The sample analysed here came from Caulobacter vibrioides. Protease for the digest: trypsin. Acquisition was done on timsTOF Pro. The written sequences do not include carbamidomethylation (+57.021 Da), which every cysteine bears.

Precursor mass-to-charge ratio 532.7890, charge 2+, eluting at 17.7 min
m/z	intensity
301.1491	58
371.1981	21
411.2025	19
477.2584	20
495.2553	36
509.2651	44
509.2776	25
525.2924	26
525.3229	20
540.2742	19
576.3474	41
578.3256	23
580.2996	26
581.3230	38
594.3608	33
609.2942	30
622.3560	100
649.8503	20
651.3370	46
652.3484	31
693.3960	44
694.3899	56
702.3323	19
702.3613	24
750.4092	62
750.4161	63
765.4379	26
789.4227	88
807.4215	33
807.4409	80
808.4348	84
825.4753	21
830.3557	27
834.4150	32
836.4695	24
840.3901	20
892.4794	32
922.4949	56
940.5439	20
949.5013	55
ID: AAPPGTGVIAGGP [99%]
Modifications: none | Formula: C47H77N13O15 | Theoretical neutral mass: 1063.5662 Da | Error: -2.6 ppm | Share of listed intensity explained: 26% | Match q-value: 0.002 | Species: Caulobacter vibrioides | Observed mass: 1063.563 Da
Fragment matches: 301.1491 [y4], 495.2553 [b6], 509.2651 [PPGTGV internal], 651.3370 [b8], 807.4409 [y10-H2O], 892.4794 [b11], 922.4949 [y11], 949.5013 [b12]